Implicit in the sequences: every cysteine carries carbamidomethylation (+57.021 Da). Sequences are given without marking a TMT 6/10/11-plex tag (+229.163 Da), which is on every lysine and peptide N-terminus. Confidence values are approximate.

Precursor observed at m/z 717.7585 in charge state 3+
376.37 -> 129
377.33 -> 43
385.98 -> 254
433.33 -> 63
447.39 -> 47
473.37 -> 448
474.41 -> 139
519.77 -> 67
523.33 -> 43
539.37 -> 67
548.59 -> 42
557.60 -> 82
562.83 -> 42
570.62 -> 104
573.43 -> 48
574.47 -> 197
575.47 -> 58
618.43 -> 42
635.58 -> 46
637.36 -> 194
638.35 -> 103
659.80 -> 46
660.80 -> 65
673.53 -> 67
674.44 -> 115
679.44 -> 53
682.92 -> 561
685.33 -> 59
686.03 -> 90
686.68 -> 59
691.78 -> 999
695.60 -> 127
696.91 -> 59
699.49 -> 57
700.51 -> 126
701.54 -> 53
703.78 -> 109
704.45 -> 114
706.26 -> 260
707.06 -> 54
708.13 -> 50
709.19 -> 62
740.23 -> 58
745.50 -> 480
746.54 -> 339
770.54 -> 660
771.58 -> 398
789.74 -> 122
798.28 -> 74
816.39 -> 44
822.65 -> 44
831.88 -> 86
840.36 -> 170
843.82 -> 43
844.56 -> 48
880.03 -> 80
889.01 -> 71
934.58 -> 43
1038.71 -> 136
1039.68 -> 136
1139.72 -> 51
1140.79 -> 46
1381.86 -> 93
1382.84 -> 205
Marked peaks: y1 +K 376.37, y2 +P 473.37, y3 +T 574.47, y4 +V 673.53, y5 +P 770.54, y5^2+ 385.98, y8^2+ +TNQ 557.60, y11^2+ +PPV 703.78, b3 +MVI 573.43, b4 +T 674.44, b5 +A 745.50, b8 +PPV 1038.71, b8^2+ 519.77, b9 +T 1139.72, b9^2+ 570.62, b11 +NQ 1381.86, b11^2+ 691.78, b13^2+ +PV 789.74, b14^2+ +T 840.36, b10-H2O^2+ 618.43, y1 isotope 377.33, y2 isotope 474.41, y3 isotope 575.47, y5 isotope 771.58, b9 isotope 1140.79
Best candidate: MVITAPPVTNQPVTPK
How sure: 0.99
Modifications: only the fixed ones | Mass error: -0.1 ppm | Protein match: Transcription initiation factor TFIID subunit 8 (TAF8, Q7Z7C8) | Residues: 117-132 | Organism: Homo sapiens | Observed mass: 2150.254 Da

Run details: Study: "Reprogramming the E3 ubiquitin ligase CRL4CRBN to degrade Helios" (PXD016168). In terms of species, the sample is from Homo sapiens. The sample: run type: fraction series; strain: Jurkat; material: cells; health: T-cell acute lymphoblastic leukemia cell line; time: 4 hours; tmt channels: vehicle (DMSO) x3, ALV1 1 µM, ALV2 1 µM; fraction: 17. Enzyme: trypsin. Data were collected with CID fragmentation on Orbitrap Fusion Lumos. Expect fragment mass errors of up to 0.5 m/z.